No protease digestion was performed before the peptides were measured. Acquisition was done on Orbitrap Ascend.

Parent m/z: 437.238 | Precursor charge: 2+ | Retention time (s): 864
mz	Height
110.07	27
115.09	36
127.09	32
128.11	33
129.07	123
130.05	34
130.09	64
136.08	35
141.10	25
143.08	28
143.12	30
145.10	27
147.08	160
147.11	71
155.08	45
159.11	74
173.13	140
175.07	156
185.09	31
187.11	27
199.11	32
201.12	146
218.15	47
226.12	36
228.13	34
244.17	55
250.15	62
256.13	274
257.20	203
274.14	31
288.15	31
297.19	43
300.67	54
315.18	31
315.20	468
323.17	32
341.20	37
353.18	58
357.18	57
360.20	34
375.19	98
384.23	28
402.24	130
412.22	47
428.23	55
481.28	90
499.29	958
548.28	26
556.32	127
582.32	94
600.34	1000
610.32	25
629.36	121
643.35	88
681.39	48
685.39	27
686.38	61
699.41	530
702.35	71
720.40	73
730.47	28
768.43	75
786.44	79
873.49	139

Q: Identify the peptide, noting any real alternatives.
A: SSVTPSPAK - 0.99

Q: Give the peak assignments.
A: y1 (147.11), y2 (218.15), y3 (315.20), y4 (402.24), y5 (499.29), y5++ (250.15), y6 (600.34), y6++ (300.67), y7 (699.41), y8 (786.44), b2 (175.07), b3 (274.14), b4 (375.19), y1-NH3 (130.09), y2-NH3 (201.12), y3-H2O (297.19), y4-H2O (384.23), y5-H2O (481.28), y6-H2O (582.32), y7-H2O (681.39), y7-H2O++ (341.20), y8-H2O (768.43), b3-H2O (256.13), b4-H2O (357.18), a2 (147.08), p-H2O++ (428.23), internal SV-CO (159.11), internal PS (185.09), internal SV (187.11), internal TP (199.11), internal SVT (288.15), internal PSPA (353.18)

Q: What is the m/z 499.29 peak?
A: m/z 499.29 is due to y5, that is, the last 5 residues (PSPAK), charge 1+.

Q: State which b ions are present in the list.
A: b2, b3 and b4.